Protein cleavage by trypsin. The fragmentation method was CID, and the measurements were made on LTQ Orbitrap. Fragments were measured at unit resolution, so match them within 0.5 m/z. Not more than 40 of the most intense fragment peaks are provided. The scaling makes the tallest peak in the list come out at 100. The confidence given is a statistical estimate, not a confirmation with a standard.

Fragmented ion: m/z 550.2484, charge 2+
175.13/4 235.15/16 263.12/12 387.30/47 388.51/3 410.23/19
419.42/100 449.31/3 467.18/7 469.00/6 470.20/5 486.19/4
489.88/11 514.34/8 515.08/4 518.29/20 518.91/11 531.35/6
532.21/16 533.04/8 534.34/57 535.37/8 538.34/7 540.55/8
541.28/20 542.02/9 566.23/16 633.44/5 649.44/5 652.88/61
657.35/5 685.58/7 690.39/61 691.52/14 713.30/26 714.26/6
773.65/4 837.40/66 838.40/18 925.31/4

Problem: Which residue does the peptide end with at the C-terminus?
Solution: R, arginine.

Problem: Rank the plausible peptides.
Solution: YVM[Oxidation]GVM[Oxidation]PDR, very strong

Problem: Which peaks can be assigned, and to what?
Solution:
419.42 y7^2+
837.40 y7
690.39 y6
534.34 y4
387.30 y3
713.30 b6
541.28 parent-H2O^2+
410.23 b3
838.40 y7 isotope
566.23 b5
235.15 a2
691.52 y6 isotope
263.12 b2
535.37 y4 isotope
467.18 b4
538.34 a5
469.00 y8^2+
714.26 b6 isotope
633.44 y5
925.31 b8
175.13 y1
449.31 b4-H2O

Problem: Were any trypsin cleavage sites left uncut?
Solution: None.

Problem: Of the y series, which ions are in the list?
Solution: y1, y3, y4, y5, y6, y7 and y8.

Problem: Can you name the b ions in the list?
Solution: b2, b3, b4, b5, b6 and b8.

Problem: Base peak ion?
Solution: m/z 419.42 is y7^2+: the last 7 residues (MGVMPDR), charge 2+.